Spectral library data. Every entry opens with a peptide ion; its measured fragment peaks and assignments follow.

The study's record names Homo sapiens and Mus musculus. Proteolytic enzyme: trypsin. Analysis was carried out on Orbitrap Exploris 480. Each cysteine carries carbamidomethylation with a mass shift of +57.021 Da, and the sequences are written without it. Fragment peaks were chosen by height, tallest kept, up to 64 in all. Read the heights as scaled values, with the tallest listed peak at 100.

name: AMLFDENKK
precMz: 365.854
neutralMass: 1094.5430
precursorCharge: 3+
msms:
- {mz: 120.080, intensity: 87, ann: "immonium F"}
- {mz: 127.086, intensity: 100}
- {mz: 129.102, intensity: 75, ann: "y1-H2O"}
- {mz: 130.086, intensity: 27, ann: "y1-NH3"}
- {mz: 136.075, intensity: 30}
- {mz: 147.112, intensity: 47, ann: "y1"}
- {mz: 173.128, intensity: 48}
- {mz: 175.089, intensity: 39, ann: "a2"}
- {mz: 175.118, intensity: 23}
- {mz: 197.128, intensity: 22}
- {mz: 201.123, intensity: 33}
- {mz: 217.136, intensity: 29}
- {mz: 226.081, intensity: 10}
- {mz: 226.118, intensity: 18}
- {mz: 233.164, intensity: 21}
- {mz: 243.146, intensity: 9}
- {mz: 244.092, intensity: 40}
- {mz: 260.196, intensity: 25}
- {mz: 267.133, intensity: 30}
- {mz: 275.207, intensity: 17, ann: "y2"}
- {mz: 337.149, intensity: 7}
- {mz: 340.148, intensity: 6}
- {mz: 357.176, intensity: 37}
- {mz: 373.281, intensity: 8}
- {mz: 389.250, intensity: 8, ann: "y3"}
- {mz: 390.699, intensity: 6, ann: "y6(2+)"}
- {mz: 417.245, intensity: 3}
- {mz: 425.239, intensity: 3}
- {mz: 447.237, intensity: 2, ann: "y7(2+)"}
- {mz: 451.266, intensity: 3}
- {mz: 470.189, intensity: 2}
- {mz: 470.263, intensity: 3}
- {mz: 473.283, intensity: 4}
- {mz: 480.250, intensity: 2}
- {mz: 484.313, intensity: 4}
- {mz: 488.285, intensity: 2}
- {mz: 500.279, intensity: 3, ann: "y4-H2O"}
- {mz: 502.322, intensity: 8}
- {mz: 506.297, intensity: 4}
- {mz: 518.293, intensity: 10, ann: "y4"}
- {mz: 529.308, intensity: 3}
- {mz: 548.317, intensity: 5}
- {mz: 553.298, intensity: 5}
- {mz: 598.281, intensity: 2}
- {mz: 599.339, intensity: 14}
- {mz: 616.295, intensity: 4, ann: "y5-NH3"}
- {mz: 616.365, intensity: 34}
- {mz: 616.430, intensity: 2}
- {mz: 633.319, intensity: 24, ann: "y5"}
- {mz: 652.292, intensity: 2}
- {mz: 745.348, intensity: 1}
- {mz: 763.366, intensity: 3, ann: "y6-NH3"}
- {mz: 780.386, intensity: 22, ann: "y6"}
- {mz: 889.124, intensity: 1}
- {mz: 893.471, intensity: 2, ann: "y7"}
ID confidence: 99%

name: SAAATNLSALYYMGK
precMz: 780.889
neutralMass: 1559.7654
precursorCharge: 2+
msms:
- {mz: 120.080, intensity: 10}
- {mz: 129.102, intensity: 24, ann: "y1-H2O"}
- {mz: 131.081, intensity: 45, ann: "a2"}
- {mz: 136.075, intensity: 24, ann: "immonium Y"}
- {mz: 143.081, intensity: 12, ann: "int(AA)"}
- {mz: 147.112, intensity: 12, ann: "y1"}
- {mz: 157.097, intensity: 14}
- {mz: 159.076, intensity: 89, ann: "b2"}
- {mz: 173.092, intensity: 9, ann: "int(AT)"}
- {mz: 185.092, intensity: 30}
- {mz: 201.123, intensity: 8, ann: "int(LS)"}
- {mz: 204.134, intensity: 48, ann: "y2"}
- {mz: 212.102, intensity: 7, ann: "b3-H2O"}
- {mz: 216.097, intensity: 13, ann: "int(TN)"}
- {mz: 226.118, intensity: 9, ann: "int(AAT-H2O)"}
- {mz: 230.113, intensity: 100, ann: "b3"}
- {mz: 244.128, intensity: 8, ann: "int(AAT)"}
- {mz: 268.128, intensity: 13}
- {mz: 272.159, intensity: 11, ann: "int(LSA)"}
- {mz: 286.138, intensity: 11}
- {mz: 301.150, intensity: 17, ann: "b4"}
- {mz: 303.177, intensity: 32}
- {mz: 313.150, intensity: 7}
- {mz: 327.133, intensity: 9, ann: "int(YY)"}
- {mz: 329.181, intensity: 5, ann: "int(TNL)"}
- {mz: 335.174, intensity: 47, ann: "y3"}
- {mz: 340.161, intensity: 7}
- {mz: 348.192, intensity: 6, ann: "int(ALY)"}
- {mz: 381.213, intensity: 5}
- {mz: 384.186, intensity: 10, ann: "b5-H2O"}
- {mz: 402.198, intensity: 7, ann: "b5"}
- {mz: 410.168, intensity: 5}
- {mz: 435.224, intensity: 11, ann: "int(SALY)"}
- {mz: 440.218, intensity: 6, ann: "int(LYY)"}
- {mz: 453.209, intensity: 5}
- {mz: 469.239, intensity: 5}
- {mz: 481.202, intensity: 10}
- {mz: 497.282, intensity: 9}
- {mz: 498.237, intensity: 52, ann: "y4"}
- {mz: 580.276, intensity: 5}
- {mz: 594.286, intensity: 4}
- {mz: 598.285, intensity: 8}
- {mz: 629.325, intensity: 5, ann: "b7"}
- {mz: 661.300, intensity: 40, ann: "y5"}
- {mz: 741.424, intensity: 38}
- {mz: 774.384, intensity: 23, ann: "y6"}
- {mz: 804.901, intensity: 5}
- {mz: 845.420, intensity: 24, ann: "y7"}
- {mz: 889.953, intensity: 7}
- {mz: 891.420, intensity: 5}
- {mz: 913.471, intensity: 14}
- {mz: 932.451, intensity: 62, ann: "y8"}
- {mz: 958.402, intensity: 4}
- {mz: 968.478, intensity: 7}
- {mz: 971.487, intensity: 7}
- {mz: 971.984, intensity: 11}
- {mz: 1018.529, intensity: 8}
- {mz: 1038.477, intensity: 4}
- {mz: 1045.536, intensity: 22, ann: "y9"}
- {mz: 1159.578, intensity: 21, ann: "y10"}
- {mz: 1260.626, intensity: 18, ann: "y11"}
- {mz: 1314.655, intensity: 4}
- {mz: 1331.662, intensity: 8, ann: "y12"}
- {mz: 1384.697, intensity: 5, ann: "y13-H2O"}
ID confidence: 99%

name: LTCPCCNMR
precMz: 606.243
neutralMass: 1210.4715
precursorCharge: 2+
msms:
- {mz: 125.107, intensity: 3}
- {mz: 133.043, intensity: 55, ann: "immonium C(cam)"}
- {mz: 142.122, intensity: 6}
- {mz: 152.107, intensity: 3}
- {mz: 153.066, intensity: 2}
- {mz: 169.133, intensity: 2}
- {mz: 175.119, intensity: 8, ann: "y1"}
- {mz: 187.144, intensity: 13, ann: "a2"}
- {mz: 197.128, intensity: 8, ann: "b2-H2O"}
- {mz: 213.069, intensity: 3}
- {mz: 214.155, intensity: 3}
- {mz: 215.139, intensity: 6, ann: "b2"}
- {mz: 230.095, intensity: 4, ann: "int(CP-CO)"}
- {mz: 234.090, intensity: 3, ann: "int(TC-CO)"}
- {mz: 241.064, intensity: 3}
- {mz: 244.074, intensity: 3, ann: "int(TC-H2O)"}
- {mz: 258.090, intensity: 6, ann: "int(CP)"}
- {mz: 262.085, intensity: 4, ann: "int(TC)"}
- {mz: 266.149, intensity: 5}
- {mz: 306.159, intensity: 3, ann: "y2"}
- {mz: 327.111, intensity: 1}
- {mz: 329.164, intensity: 2}
- {mz: 345.214, intensity: 2}
- {mz: 357.159, intensity: 10, ann: "b3-H2O"}
- {mz: 370.636, intensity: 3, ann: "y5(2+)"}
- {mz: 401.095, intensity: 1}
- {mz: 403.176, intensity: 2, ann: "y3-NH3"}
- {mz: 418.121, intensity: 4, ann: "int(CPC)"}
- {mz: 419.162, intensity: 25, ann: "y6(2+)"}
- {mz: 420.202, intensity: 5, ann: "y3"}
- {mz: 490.172, intensity: 6}
- {mz: 499.177, intensity: 7, ann: "y7(2+)"}
- {mz: 532.163, intensity: 2, ann: "int(PCCN)"}
- {mz: 563.207, intensity: 2, ann: "y4-NH3"}
- {mz: 580.233, intensity: 14, ann: "y4"}
- {mz: 663.203, intensity: 2, ann: "int(PCCNM)"}
- {mz: 723.238, intensity: 2, ann: "y5-NH3"}
- {mz: 740.263, intensity: 21, ann: "y5"}
- {mz: 746.307, intensity: 5}
- {mz: 777.285, intensity: 1}
- {mz: 820.289, intensity: 6, ann: "y6-NH3"}
- {mz: 837.314, intensity: 100, ann: "y6"}
- {mz: 906.341, intensity: 1}
- {mz: 980.319, intensity: 2, ann: "y7-NH3"}
- {mz: 997.345, intensity: 27, ann: "y7"}
- {mz: 1098.394, intensity: 6, ann: "y8"}
- {mz: 1108.377, intensity: 2}
ID confidence: 99%

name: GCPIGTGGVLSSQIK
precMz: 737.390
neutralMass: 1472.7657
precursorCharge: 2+
msms:
- {mz: 120.080, intensity: 2}
- {mz: 129.102, intensity: 6, ann: "y1-H2O"}
- {mz: 130.086, intensity: 5, ann: "y1-NH3"}
- {mz: 147.112, intensity: 9, ann: "y1"}
- {mz: 183.149, intensity: 100, ann: "int(PI-CO)"}
- {mz: 184.006, intensity: 2}
- {mz: 190.064, intensity: 11, ann: "a2"}
- {mz: 201.032, intensity: 15}
- {mz: 211.144, intensity: 22, ann: "int(PI)"}
- {mz: 215.139, intensity: 2}
- {mz: 216.097, intensity: 3, ann: "int(SQ)"}
- {mz: 218.059, intensity: 37, ann: "b2"}
- {mz: 224.102, intensity: 8}
- {mz: 260.196, intensity: 7, ann: "y2"}
- {mz: 268.165, intensity: 11, ann: "int(PIG)"}
- {mz: 286.121, intensity: 4}
- {mz: 303.129, intensity: 2, ann: "int(SSQ)"}
- {mz: 315.112, intensity: 7, ann: "b3"}
- {mz: 351.202, intensity: 4}
- {mz: 354.177, intensity: 2}
- {mz: 369.213, intensity: 5, ann: "int(PIGT)"}
- {mz: 371.173, intensity: 2, ann: "int(CPI)"}
- {mz: 371.228, intensity: 2, ann: "y3-NH3"}
- {mz: 372.187, intensity: 2}
- {mz: 388.254, intensity: 3, ann: "y3"}
- {mz: 400.201, intensity: 4, ann: "a4"}
- {mz: 416.214, intensity: 3, ann: "int(LSSQ)"}
- {mz: 426.235, intensity: 2, ann: "int(PIGTG)"}
- {mz: 428.195, intensity: 3, ann: "b4"}
- {mz: 440.251, intensity: 2}
- {mz: 457.275, intensity: 2, ann: "y4-H2O"}
- {mz: 467.261, intensity: 3}
- {mz: 475.287, intensity: 10, ann: "y4"}
- {mz: 485.216, intensity: 2, ann: "b5"}
- {mz: 485.267, intensity: 2}
- {mz: 514.790, intensity: 3, ann: "y11-H2O(2+)"}
- {mz: 554.338, intensity: 2}
- {mz: 562.319, intensity: 19, ann: "y5"}
- {mz: 564.314, intensity: 2}
- {mz: 571.330, intensity: 2, ann: "y12-H2O(2+)"}
- {mz: 582.325, intensity: 3}
- {mz: 585.330, intensity: 2}
- {mz: 619.858, intensity: 10, ann: "y13-H2O(2+)"}
- {mz: 628.863, intensity: 23, ann: "y13(2+)"}
- {mz: 675.403, intensity: 18, ann: "y6"}
- {mz: 677.401, intensity: 2}
- {mz: 695.411, intensity: 2}
- {mz: 769.383, intensity: 3}
- {mz: 774.470, intensity: 3, ann: "y7"}
- {mz: 787.393, intensity: 3}
- {mz: 831.492, intensity: 10, ann: "y8"}
- {mz: 882.466, intensity: 3}
- {mz: 888.512, intensity: 28, ann: "y9"}
- {mz: 900.477, intensity: 3}
- {mz: 979.519, intensity: 2}
- {mz: 989.560, intensity: 16, ann: "y10"}
- {mz: 997.528, intensity: 2}
- {mz: 1028.571, intensity: 13, ann: "y11-H2O"}
- {mz: 1046.581, intensity: 91, ann: "y11"}
- {mz: 1110.611, intensity: 3}
- {mz: 1141.658, intensity: 2, ann: "y12-H2O"}
- {mz: 1159.666, intensity: 16, ann: "y12"}
- {mz: 1238.709, intensity: 4, ann: "y13-H2O"}
- {mz: 1256.718, intensity: 28, ann: "y13"}
ID confidence: 99%

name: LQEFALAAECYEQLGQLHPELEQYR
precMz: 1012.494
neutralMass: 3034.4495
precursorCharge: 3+
msms:
- {mz: 120.081, intensity: 10, ann: "immonium F"}
- {mz: 131.118, intensity: 23}
- {mz: 136.075, intensity: 4, ann: "immonium Y"}
- {mz: 166.086, intensity: 6}
- {mz: 175.119, intensity: 10, ann: "y1"}
- {mz: 185.128, intensity: 6, ann: "int(AL)"}
- {mz: 208.096, intensity: 4}
- {mz: 214.155, intensity: 3, ann: "a2"}
- {mz: 219.112, intensity: 4, ann: "int(FA)"}
- {mz: 225.123, intensity: 13, ann: "b2-NH3"}
- {mz: 242.150, intensity: 44, ann: "b2"}
- {mz: 256.165, intensity: 4, ann: "int(ALA)"}
- {mz: 258.108, intensity: 13, ann: "int(QE)"}
- {mz: 277.118, intensity: 5, ann: "int(EF)"}
- {mz: 330.145, intensity: 4, ann: "int(EFA-H2O)"}
- {mz: 332.197, intensity: 5, ann: "int(FAL)"}
- {mz: 338.182, intensity: 4, ann: "y2"}
- {mz: 348.155, intensity: 13, ann: "int(EFA)"}
- {mz: 361.117, intensity: 3, ann: "int(AEC)"}
- {mz: 371.192, intensity: 24, ann: "b3"}
- {mz: 388.150, intensity: 8}
- {mz: 405.177, intensity: 7, ann: "int(QEF)"}
- {mz: 442.229, intensity: 3}
- {mz: 443.229, intensity: 4}
- {mz: 453.143, intensity: 4, ann: "int(ECY)"}
- {mz: 459.187, intensity: 10}
- {mz: 461.239, intensity: 5, ann: "int(EFAL)"}
- {mz: 466.240, intensity: 9, ann: "y3"}
- {mz: 476.214, intensity: 5, ann: "int(QEFA)"}
- {mz: 518.261, intensity: 4, ann: "b4"}
- {mz: 544.276, intensity: 4}
- {mz: 561.303, intensity: 3, ann: "a5"}
- {mz: 572.271, intensity: 5, ann: "b5-NH3"}
- {mz: 589.298, intensity: 7, ann: "b5"}
- {mz: 595.281, intensity: 7, ann: "y4"}
- {mz: 660.337, intensity: 4}
- {mz: 685.346, intensity: 5, ann: "y11(2+)"}
- {mz: 708.367, intensity: 9, ann: "y5"}
- {mz: 748.354, intensity: 3}
- {mz: 797.405, intensity: 4, ann: "y13-NH3(2+)"}
- {mz: 837.416, intensity: 3, ann: "y6"}
- {mz: 870.436, intensity: 3, ann: "y14(2+)"}
- {mz: 934.461, intensity: 100, ann: "y7"}
- {mz: 951.971, intensity: 5, ann: "y15(2+)"}
- {mz: 965.400, intensity: 5}
- {mz: 1032.486, intensity: 9}
- {mz: 1071.521, intensity: 38, ann: "y8"}
- {mz: 1096.491, intensity: 9}
- {mz: 1097.018, intensity: 9}
- {mz: 1132.025, intensity: 17, ann: "y18(2+)"}
- {mz: 1159.036, intensity: 4, ann: "y19-NH3(2+)"}
- {mz: 1167.543, intensity: 19, ann: "y19(2+)"}
- {mz: 1181.654, intensity: 4}
- {mz: 1184.607, intensity: 15, ann: "y9"}
- {mz: 1224.087, intensity: 11, ann: "y20(2+)"}
- {mz: 1259.603, intensity: 9, ann: "y21(2+)"}
- {mz: 1312.676, intensity: 5}
- {mz: 1333.142, intensity: 5, ann: "y22(2+)"}
- {mz: 1369.686, intensity: 33, ann: "y11"}
- {mz: 1397.658, intensity: 6, ann: "y23(2+)"}
- {mz: 1400.626, intensity: 6}
- {mz: 1482.771, intensity: 11, ann: "y12"}
- {mz: 1610.830, intensity: 7, ann: "y13"}
- {mz: 1739.865, intensity: 5, ann: "y14"}
ID confidence: 99%

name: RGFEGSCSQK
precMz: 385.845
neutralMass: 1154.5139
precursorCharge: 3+
msms:
- {mz: 120.081, intensity: 66, ann: "immonium F"}
- {mz: 129.102, intensity: 81, ann: "y1-H2O"}
- {mz: 130.050, intensity: 19}
- {mz: 130.086, intensity: 33, ann: "y1-NH3"}
- {mz: 133.043, intensity: 22, ann: "immonium C(cam)"}
- {mz: 136.075, intensity: 23}
- {mz: 147.113, intensity: 44, ann: "y1"}
- {mz: 157.108, intensity: 15}
- {mz: 158.092, intensity: 12}
- {mz: 175.119, intensity: 79}
- {mz: 214.130, intensity: 37, ann: "b2"}
- {mz: 225.043, intensity: 13}
- {mz: 248.070, intensity: 10, ann: "int(SC)"}
- {mz: 250.961, intensity: 19}
- {mz: 255.145, intensity: 9}
- {mz: 257.248, intensity: 18}
- {mz: 258.143, intensity: 31, ann: "y2-NH3"}
- {mz: 272.172, intensity: 13}
- {mz: 273.134, intensity: 10}
- {mz: 275.172, intensity: 11, ann: "y2"}
- {mz: 309.156, intensity: 13}
- {mz: 333.204, intensity: 66, ann: "a3"}
- {mz: 357.244, intensity: 19}
- {mz: 361.198, intensity: 100, ann: "b3"}
- {mz: 369.188, intensity: 32}
- {mz: 404.193, intensity: 5}
- {mz: 462.246, intensity: 22, ann: "a4"}
- {mz: 487.264, intensity: 7}
- {mz: 489.279, intensity: 10}
- {mz: 490.239, intensity: 34, ann: "b4"}
- {mz: 519.265, intensity: 10, ann: "a5"}
- {mz: 522.234, intensity: 25, ann: "y4"}
- {mz: 529.250, intensity: 10, ann: "b5-H2O"}
- {mz: 547.264, intensity: 38, ann: "b5"}
- {mz: 606.299, intensity: 12}
- {mz: 609.265, intensity: 11, ann: "y5"}
- {mz: 616.284, intensity: 12, ann: "b6-H2O"}
- {mz: 666.290, intensity: 13, ann: "y6"}
- {mz: 944.905, intensity: 5}
- {mz: 1088.645, intensity: 5}
ID confidence: 99%